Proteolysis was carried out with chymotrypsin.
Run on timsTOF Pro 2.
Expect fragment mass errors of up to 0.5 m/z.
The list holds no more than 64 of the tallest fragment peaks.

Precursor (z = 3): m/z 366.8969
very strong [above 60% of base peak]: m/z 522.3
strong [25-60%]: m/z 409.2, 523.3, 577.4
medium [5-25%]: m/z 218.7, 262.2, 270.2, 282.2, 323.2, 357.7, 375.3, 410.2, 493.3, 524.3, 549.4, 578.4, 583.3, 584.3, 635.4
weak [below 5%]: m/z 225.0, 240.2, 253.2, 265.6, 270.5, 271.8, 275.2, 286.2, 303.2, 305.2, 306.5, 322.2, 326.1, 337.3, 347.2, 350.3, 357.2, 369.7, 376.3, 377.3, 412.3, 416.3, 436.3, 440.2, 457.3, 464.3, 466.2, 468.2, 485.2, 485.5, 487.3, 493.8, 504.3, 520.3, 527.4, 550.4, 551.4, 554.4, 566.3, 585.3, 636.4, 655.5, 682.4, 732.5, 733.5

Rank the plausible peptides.
LRPPIISRF [very high, 99%]

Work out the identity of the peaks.
m/z 270.2: b2
m/z 305.2: y2-NH3
m/z 322.2: y2
m/z 350.3: b3-NH3
m/z 357.7: y6-H2O^2
m/z 409.2: y3
m/z 410.2: y3 iso1
m/z 493.3: y8^2
m/z 504.3: y4-H2O
m/z 522.3: y4
m/z 523.3: y4 iso1
m/z 549.4: a5
m/z 577.4: b5
m/z 578.4: b5 iso1
m/z 635.4: y5
m/z 636.4: y5 iso1

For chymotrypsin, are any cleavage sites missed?
1, located after L1.